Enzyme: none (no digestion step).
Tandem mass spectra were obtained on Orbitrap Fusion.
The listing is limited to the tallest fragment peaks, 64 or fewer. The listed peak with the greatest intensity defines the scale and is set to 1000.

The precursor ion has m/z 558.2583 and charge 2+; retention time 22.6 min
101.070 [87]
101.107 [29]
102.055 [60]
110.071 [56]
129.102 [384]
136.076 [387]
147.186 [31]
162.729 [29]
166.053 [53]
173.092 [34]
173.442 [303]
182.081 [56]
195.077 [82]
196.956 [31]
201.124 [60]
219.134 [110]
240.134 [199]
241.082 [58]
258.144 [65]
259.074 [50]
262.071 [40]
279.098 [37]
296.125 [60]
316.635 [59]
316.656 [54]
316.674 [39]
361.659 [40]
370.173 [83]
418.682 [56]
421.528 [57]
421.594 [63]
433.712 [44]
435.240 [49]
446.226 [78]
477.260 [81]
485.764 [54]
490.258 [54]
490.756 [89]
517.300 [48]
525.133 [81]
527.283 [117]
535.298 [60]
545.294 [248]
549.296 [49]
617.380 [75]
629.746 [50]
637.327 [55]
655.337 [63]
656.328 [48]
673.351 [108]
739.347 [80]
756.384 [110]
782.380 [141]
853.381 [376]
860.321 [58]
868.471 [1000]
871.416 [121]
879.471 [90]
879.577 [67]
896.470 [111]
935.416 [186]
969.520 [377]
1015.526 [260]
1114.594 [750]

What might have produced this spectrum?
* KESTVQM[Oxidation]NY | 99%

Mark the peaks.
m/z 182.081: y1 +Y
m/z 296.125: y2 +N
m/z 258.144: b2 +KE
m/z 446.226: b4 +ST
m/z 545.294: b5 +V
m/z 673.351: b6 +Q
m/z 279.098: y2-NH3
m/z 240.134: b2-H2O
m/z 527.283: b5-H2O
m/z 655.337: b6-H2O
m/z 656.328: b6-NH3
m/z 756.384: b7-CH4SO
m/z 101.107: a1
m/z 517.300: a5
m/z 101.070: imm. Q
m/z 102.055: imm. E
m/z 136.076: imm. Y